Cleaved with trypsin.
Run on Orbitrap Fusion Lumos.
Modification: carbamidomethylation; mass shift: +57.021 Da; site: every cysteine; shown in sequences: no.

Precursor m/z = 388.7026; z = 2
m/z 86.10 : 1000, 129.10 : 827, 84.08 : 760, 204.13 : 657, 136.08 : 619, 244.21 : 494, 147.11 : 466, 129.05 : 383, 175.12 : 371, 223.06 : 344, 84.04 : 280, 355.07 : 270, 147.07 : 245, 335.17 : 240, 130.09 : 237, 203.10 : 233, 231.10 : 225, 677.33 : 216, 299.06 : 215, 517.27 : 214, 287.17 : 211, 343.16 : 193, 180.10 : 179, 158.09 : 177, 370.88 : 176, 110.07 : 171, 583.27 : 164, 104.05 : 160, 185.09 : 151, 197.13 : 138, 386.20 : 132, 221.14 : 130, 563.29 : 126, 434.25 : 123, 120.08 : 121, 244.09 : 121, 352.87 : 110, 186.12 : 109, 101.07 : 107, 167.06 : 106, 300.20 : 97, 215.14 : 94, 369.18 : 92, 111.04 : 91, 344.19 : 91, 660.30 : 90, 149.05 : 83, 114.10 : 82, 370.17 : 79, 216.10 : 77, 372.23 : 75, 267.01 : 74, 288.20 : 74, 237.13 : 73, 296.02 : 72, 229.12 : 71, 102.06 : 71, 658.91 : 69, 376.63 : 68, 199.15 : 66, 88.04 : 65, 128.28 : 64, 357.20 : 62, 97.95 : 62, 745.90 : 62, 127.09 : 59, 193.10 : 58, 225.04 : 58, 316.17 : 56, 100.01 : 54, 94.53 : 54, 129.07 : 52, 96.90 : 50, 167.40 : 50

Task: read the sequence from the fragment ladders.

Given a precursor m/z of 388.7026 and a charge of 2+, the neutral mass equals 775.391 Da.

y series, C-terminal residue first, counted from water plus a proton (19.018):
y1 147.11: +128.09 = K
y2 204.13: +57.02 = G
y3 335.17: +131.04 = M
y4 434.25: +99.08 = V
y5 563.29: +129.04 = E
y6 677.33: +114.04 = N
Last y ion to MH+: 99.07 = V

The matching peptide is VNEVMGK; 775.390 Da is its calculated mass.

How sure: 99%
Annotated peaks: y1 +K 147.11 | y2 +G 204.13 | y3 +M 335.17 | y4 +V 434.25 | y5 +E 563.29 | y6 +N 677.33 | b3 +VNE 343.16 | y1-18 129.10 | y1-17 130.09 | y6-17 660.30 | a2 186.12 | imm E-18 84.04 | imm K-17 84.08 | imm E 102.06 | imm M 104.05